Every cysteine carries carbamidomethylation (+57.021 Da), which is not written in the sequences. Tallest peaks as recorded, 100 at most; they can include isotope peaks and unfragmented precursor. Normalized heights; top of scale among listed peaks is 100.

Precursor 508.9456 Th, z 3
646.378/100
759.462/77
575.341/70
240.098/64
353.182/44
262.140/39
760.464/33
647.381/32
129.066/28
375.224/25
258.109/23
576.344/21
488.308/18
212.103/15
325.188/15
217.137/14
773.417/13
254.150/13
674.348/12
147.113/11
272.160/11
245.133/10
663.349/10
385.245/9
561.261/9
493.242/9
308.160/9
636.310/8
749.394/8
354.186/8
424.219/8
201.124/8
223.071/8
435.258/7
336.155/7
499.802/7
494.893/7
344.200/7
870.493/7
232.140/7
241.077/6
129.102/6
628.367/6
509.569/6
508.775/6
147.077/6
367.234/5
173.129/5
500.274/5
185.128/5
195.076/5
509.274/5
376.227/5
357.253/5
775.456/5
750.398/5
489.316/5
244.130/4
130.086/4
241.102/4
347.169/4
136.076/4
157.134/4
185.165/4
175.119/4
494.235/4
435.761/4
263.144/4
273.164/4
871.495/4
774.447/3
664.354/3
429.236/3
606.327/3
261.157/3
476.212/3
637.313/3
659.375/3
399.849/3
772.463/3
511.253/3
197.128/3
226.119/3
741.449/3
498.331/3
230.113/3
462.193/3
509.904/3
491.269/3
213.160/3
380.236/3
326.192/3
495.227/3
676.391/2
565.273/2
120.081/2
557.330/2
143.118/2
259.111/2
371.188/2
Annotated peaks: 147.113 (y1 +K); 261.157 (y2 +N); 493.242 (y4 +TM); 606.327 (y5 +L); 663.349 (y6 +G); 494.235 (b5); 565.273 (b6 +A); 636.310 (b7 +A); 749.394 (b8 +L); 129.102 (y1-H2O); 130.086 (y1-NH3); 244.130 (y2-NH3); 476.212 (y4-NH3); 143.118 (a2); 272.160 (a3); 273.164 (a3 isotope); 637.313 (b7 isotope); 664.354 (y6 isotope); 750.398 (b8 isotope)
Best hit: AVEHGAALIGLTMNK
Assignment confidence: 90%
Monoisotopic mass: 1523.8130 Da; Mass error: +1.3 ppm; Intensity explained: 10%; Bond coverage: 9 of 14; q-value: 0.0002; Neutral mass: 1523.815 Da; Specificity: one end was not made by the enzyme

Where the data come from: The sample was taken from Moorella thermoacetica ATCC 39073. The sample: strain: ATCC 39073. enzyme=trypsin. Data were collected with HCD fragmentation on Orbitrap Fusion Lumos.